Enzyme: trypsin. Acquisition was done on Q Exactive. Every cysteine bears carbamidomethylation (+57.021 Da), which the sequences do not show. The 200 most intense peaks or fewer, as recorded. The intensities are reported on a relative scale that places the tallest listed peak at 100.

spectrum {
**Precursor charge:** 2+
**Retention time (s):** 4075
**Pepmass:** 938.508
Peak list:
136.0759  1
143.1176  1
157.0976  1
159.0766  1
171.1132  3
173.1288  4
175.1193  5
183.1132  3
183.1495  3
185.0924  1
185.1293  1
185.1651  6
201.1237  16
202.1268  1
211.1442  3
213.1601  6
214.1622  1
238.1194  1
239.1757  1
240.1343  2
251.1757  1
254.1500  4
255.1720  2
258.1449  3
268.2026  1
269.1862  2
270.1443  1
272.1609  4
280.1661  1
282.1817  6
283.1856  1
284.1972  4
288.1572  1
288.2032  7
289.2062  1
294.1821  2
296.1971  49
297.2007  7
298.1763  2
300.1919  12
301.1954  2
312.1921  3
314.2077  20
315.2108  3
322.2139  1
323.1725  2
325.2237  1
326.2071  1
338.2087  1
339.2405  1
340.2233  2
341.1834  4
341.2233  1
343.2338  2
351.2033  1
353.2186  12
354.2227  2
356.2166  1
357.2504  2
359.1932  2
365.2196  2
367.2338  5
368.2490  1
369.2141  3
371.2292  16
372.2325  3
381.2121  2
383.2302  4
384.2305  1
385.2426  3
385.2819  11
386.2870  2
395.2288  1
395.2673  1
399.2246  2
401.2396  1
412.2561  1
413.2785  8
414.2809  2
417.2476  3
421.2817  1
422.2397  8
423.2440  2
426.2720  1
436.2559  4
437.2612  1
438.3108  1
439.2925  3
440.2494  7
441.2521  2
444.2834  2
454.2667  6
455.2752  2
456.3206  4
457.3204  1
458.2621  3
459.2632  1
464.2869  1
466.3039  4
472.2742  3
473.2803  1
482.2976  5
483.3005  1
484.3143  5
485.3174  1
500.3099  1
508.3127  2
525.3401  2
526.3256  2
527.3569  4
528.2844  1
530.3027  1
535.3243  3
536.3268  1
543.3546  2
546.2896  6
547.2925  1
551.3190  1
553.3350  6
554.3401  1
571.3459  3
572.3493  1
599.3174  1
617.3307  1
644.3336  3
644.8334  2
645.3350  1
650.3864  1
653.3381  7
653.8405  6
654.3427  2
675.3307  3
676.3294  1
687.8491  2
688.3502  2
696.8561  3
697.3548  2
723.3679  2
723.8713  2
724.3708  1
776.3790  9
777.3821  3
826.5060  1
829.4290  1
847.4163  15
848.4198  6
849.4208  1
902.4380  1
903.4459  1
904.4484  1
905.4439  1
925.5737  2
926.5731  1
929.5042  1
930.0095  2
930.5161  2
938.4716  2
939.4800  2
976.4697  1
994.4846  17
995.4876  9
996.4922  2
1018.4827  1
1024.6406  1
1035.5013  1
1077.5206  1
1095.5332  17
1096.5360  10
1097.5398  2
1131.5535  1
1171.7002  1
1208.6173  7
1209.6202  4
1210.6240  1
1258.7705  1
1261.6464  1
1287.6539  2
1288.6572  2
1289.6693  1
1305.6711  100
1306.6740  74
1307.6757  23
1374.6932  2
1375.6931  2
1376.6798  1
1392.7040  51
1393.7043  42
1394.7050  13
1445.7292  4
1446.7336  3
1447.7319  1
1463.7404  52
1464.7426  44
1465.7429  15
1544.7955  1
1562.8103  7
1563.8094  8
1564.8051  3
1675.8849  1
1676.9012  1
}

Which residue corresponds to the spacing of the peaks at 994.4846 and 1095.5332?
A difference of 101.0486 is observed; it matches threonine (T), residue mass 101.0477.

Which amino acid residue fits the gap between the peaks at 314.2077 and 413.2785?
Difference 99.0708, in line with valine (V) (residue mass 99.0684).

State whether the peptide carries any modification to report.
No, none to report.

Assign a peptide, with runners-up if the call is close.
1) LSLVASPLTFATEEEIR, 0.99

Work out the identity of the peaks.
175.12 [y1+], 288.20 [y2+], 417.25 [y3+], 546.29 [y4+], 675.33 [y5+], 776.38 [y6+], 847.42 [y7+], 994.48 [y8+], 1095.53 [y9+], 1208.62 [y10+], 1305.67 [y11+], 653.34 [y11++], 1392.70 [y12+], 696.86 [y12++], 1463.74 [y13+], 1562.81 [y14+], 1675.88 [y15+], 201.12 [b2+], 314.21 [b3+], 413.28 [b4+], 484.31 [b5+], 571.35 [b6+], 528.28 [y4-H2O+], 976.47 [y8-H2O+], 1077.52 [y9-H2O+], 1287.65 [y11-H2O+], 644.33 [y11-H2O++], 1374.69 [y12-H2O+], 687.85 [y12-H2O++], 1445.73 [y13-H2O+], 723.37 [y13-H2O++], 1544.80 [y14-H2O+], 183.11 [b2-H2O+], 296.20 [b3-H2O+], 395.27 [b4-H2O+], 466.30 [b5-H2O+], 553.34 [b6-H2O+], 650.39 [b7-H2O+], 173.13 [a2+], 385.28 [a4+], 456.32 [a5+], 543.35 [a6+], 929.50 [precursor-H2O++], 143.12 [int(VA-CO)], 157.10 [int(SP-CO)], 159.08 [int(AS)], 171.11 [int(VA)], 183.15 [int(PL-CO)], 185.09 [int(SP)], 185.17 [int(LV-CO)], 211.14 [int(PL)], 213.16 [int(LV)], 240.13 [int(VAS-H2O)], 258.14 [int(VAS)], 280.17 [int(SPL-H2O)], 282.18 [int(SLV-H2O)], 284.20 [int(LVA)], 294.18 [int(PLT-H2O)], 298.18 [int(SPL)], 300.19 [int(SLV)], 312.19 [int(PLT)], 369.21 [int(ASPL)], 371.23 [int(SLVA)], 399.22 [int(SPLT)], 459.26 [int(PLTF)], 530.30 [int(PLTFA)], 202.13 [b2+ isotope], 214.16 [int(LV) isotope], 283.19 [int(SLV-H2O) isotope], 289.21 [y2+ isotope], 297.20 [b3-H2O+ isotope], 301.20 [int(SLV) isotope], 315.21 [b3+ isotope], 372.23 [int(SLVA) isotope], 386.29 [a4+ isotope], 414.28 [b4+ isotope], 457.32 [a5+ isotope], 485.32 [b5+ isotope], 547.29 [y4+ isotope], 554.34 [b6-H2O+ isotope], 572.35 [b6+ isotope], 644.83 [y11-H2O++ isotope], 645.34 [y11-H2O++ 2nd isotope], 653.84 [y11++ isotope], 654.34 [y11++ 2nd isotope], 676.33 [y5+ isotope], 688.35 [y12-H2O++ isotope], 697.35 [y12++ isotope], 723.87 [y13-H2O++ isotope], 724.37 [y13-H2O++ 2nd isotope], 777.38 [y6+ isotope], 848.42 [y7+ isotope], 849.42 [y7+ 2nd isotope], 930.01 [precursor-H2O++ isotope], 930.52 [precursor-H2O++ 2nd isotope], 995.49 [y8+ isotope], 996.49 [y8+ 2nd isotope], 1096.54 [y9+ isotope], 1097.54 [y9+ 2nd isotope], 1209.62 [y10+ isotope], 1210.62 [y10+ 2nd isotope], 1288.66 [y11-H2O+ isotope], 1289.67 [y11-H2O+ 2nd isotope], 1306.67 [y11+ isotope], 1307.68 [y11+ 2nd isotope], 1375.69 [y12-H2O+ isotope], 1376.68 [y12-H2O+ 2nd isotope], 1393.70 [y12+ isotope], 1394.71 [y12+ 2nd isotope], 1446.73 [y13-H2O+ isotope], 1447.73 [y13-H2O+ 2nd isotope], 1464.74 [y13+ isotope], 1465.74 [y13+ 2nd isotope], 1563.81 [y14+ isotope], 1564.81 [y14+ 2nd isotope], 1676.90 [y15+ isotope]